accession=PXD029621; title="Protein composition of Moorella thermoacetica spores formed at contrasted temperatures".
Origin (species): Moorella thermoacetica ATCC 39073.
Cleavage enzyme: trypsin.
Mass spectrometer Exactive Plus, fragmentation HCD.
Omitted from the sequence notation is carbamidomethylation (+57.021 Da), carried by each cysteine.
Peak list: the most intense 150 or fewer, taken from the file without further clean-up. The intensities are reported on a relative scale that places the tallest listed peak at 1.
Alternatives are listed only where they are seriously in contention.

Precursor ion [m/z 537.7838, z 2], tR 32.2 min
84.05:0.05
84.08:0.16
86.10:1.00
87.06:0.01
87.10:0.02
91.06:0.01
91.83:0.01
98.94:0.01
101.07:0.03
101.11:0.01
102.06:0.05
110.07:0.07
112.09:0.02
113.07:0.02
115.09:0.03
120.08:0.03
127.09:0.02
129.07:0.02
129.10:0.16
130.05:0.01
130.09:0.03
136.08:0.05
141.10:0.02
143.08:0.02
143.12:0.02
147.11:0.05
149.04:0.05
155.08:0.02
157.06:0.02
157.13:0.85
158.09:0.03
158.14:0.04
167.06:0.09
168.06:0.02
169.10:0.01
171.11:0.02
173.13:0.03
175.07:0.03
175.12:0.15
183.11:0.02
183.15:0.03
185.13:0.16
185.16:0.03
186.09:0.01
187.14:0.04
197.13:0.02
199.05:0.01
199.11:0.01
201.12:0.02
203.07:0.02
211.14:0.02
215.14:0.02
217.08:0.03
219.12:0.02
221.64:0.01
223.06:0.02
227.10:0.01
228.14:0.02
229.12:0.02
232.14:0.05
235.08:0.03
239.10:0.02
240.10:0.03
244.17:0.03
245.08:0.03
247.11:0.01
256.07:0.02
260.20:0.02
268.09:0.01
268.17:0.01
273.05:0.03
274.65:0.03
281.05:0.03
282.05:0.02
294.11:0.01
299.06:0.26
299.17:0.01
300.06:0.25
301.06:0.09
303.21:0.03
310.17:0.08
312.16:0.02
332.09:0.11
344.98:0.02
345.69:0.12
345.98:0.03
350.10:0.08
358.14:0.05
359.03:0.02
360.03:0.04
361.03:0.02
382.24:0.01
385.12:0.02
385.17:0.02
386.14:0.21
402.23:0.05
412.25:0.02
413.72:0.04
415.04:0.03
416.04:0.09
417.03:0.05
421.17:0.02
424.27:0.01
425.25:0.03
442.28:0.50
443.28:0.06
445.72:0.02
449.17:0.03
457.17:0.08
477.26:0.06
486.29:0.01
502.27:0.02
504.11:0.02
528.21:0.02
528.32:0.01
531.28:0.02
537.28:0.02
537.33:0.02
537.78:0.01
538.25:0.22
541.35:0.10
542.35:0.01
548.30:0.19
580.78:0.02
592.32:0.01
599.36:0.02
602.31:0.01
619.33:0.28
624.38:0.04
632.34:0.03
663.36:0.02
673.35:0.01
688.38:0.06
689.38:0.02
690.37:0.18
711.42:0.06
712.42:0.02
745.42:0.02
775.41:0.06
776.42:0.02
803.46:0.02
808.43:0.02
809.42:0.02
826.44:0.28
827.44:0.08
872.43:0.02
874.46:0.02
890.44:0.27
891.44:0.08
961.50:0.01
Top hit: AIDSM[Oxidation]VPIGR [99%]
Modified residues: oxidation on M5 | Chemical formula: C45H79N13O15S | Theoretical neutral mass: 1073.5539 Da | Mass error: -0.8 ppm | Backbone bonds with an ion: 8 of 9
Ions assigned: imm. L/I at 86.10; imm. L/I+i at 87.10; imm. R-17 at 112.09; IG-28 internal at 143.12; a2 at 157.13; y1-17 at 158.09; a2+i at 158.14; IG internal at 171.11; DS-28 internal at 175.07; y1 at 175.12; PI-28 internal at 183.15; b2 at 185.13; VP internal at 197.13; ID-28 internal at 201.12; DS internal at 203.07; PI internal at 211.14; M[Oxidation]V-28 internal at 219.12; ID internal at 229.12; y2 at 232.14; SM[Oxidation] internal at 235.08; M[Oxidation]V internal at 247.11; PIG internal at 268.17; DSM[Oxidation]-18 internal at 332.09; DSM[Oxidation] internal at 350.10; y8-64^2 at 413.72; y4-18 at 424.27; y4-17 at 425.25; y4 at 442.28; y4+i at 443.28; y8^2 at 445.72; DSM[Oxidation]V internal at 449.17; y9^2 at 502.27; prec^2 at 537.78; y5 at 541.35; y5+i at 542.35; y6-64 at 624.38; y6 at 688.38; y6+i at 689.38; y7-64 at 711.42; y7-64+i at 712.42; y7 at 775.41; y7+i at 776.42; y8-64 at 826.44; y8-64+i at 827.44; y8-18 at 872.43; y8 at 890.44; y8+i at 891.44